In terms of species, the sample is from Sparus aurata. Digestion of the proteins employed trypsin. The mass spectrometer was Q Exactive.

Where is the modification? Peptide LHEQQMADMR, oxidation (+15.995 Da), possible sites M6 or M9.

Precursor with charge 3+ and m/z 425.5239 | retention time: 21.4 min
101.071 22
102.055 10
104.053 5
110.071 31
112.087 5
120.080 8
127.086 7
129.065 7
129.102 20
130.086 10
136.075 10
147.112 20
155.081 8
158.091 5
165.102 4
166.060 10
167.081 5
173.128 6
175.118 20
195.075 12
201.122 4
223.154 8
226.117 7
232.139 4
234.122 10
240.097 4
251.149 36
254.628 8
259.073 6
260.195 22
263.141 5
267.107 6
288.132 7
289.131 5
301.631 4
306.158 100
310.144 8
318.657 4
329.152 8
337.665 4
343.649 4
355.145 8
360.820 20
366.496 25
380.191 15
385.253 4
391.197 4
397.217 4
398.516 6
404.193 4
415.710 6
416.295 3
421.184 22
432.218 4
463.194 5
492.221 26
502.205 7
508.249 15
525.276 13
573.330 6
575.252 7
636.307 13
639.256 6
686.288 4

M6 fits y2 at 306.158, y3 at 421.184 and y4 at 492.221; the alternative, M9, fails to. It is on M6, making the peptide LHEQQM[+15.9949]ADMR.

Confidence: firm
Explained peaks: 101.071 imm. Q | 102.055 imm. E | 104.053 imm. M | 110.071 imm. H | 112.087 imm. R-NH3 | 158.091 y1-NH3 | 175.118 y1 | 223.154 a2 | 251.149 b2 | 254.628 b4^2 | 267.107 internal-HE | 289.131 y2-NH3 | 306.158 y2 | 310.144 b5-NH3^2 | 318.657 b5^2 | 380.191 b3 | 404.193 parent-CH4SO^3 | 421.184 y3 | 492.221 y4 | 508.249 b4 | 636.307 b5 | 639.256 y5